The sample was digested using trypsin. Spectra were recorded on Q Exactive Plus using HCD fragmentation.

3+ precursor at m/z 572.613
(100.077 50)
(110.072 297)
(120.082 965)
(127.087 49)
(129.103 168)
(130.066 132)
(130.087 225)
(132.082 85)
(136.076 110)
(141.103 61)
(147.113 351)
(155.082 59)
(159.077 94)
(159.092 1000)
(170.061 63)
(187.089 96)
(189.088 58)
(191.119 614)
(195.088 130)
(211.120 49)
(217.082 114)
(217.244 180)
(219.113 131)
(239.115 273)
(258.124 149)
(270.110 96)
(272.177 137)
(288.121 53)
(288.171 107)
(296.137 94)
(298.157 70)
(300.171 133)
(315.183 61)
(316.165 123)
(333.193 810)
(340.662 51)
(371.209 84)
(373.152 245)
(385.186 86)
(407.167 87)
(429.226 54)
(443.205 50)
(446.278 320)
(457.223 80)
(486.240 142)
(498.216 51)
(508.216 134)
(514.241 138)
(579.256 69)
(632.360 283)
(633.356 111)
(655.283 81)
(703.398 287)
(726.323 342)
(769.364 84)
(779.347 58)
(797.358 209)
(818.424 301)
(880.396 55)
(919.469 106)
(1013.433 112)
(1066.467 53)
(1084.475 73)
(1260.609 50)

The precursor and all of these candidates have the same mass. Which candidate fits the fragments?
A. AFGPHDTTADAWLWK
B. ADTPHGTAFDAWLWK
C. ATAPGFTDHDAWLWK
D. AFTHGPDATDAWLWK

Chosen: D (AFTHGPDATDAWLWK). Counting the matched b and y ions gives 10 for A, 12 for B, 8 for C and 14 for D.

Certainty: secure
Annotated peaks:
110.072  imm(H)
120.082  imm(F)
127.087  internal-GP-CO
129.103  y1-H2O
130.087  y1-NH3
147.113  y1
155.082  internal-GP
159.092  imm(W)
189.088  internal-TD-CO
191.119  a2
195.088  internal-HG
211.120  internal-TH-CO
217.082  internal-TD
219.113  b2
239.115  internal-TH
258.124  internal-AW
270.110  internal-GPD
272.177  internal-WL-CO
288.121  internal-DAT
296.137  internal-THG
300.171  internal-WL
315.183  y2-H2O
316.165  y2-NH3
333.193  y2
371.209  internal-AWL
373.152  internal-DAW
407.167  internal-HGPD
429.226  a4
443.205  internal-FTHG
446.278  y3
457.223  b4
486.240  a5
498.216  b10-H2O++
514.241  b5
632.360  y4
633.356  y4 M+1
703.398  y5
726.323  b7
769.364  a8
779.347  b8-H2O
797.358  b8
818.424  y6
880.396  b9-H2O
919.469  y7
1013.433  b10
1066.467  b11-H2O
1084.475  b11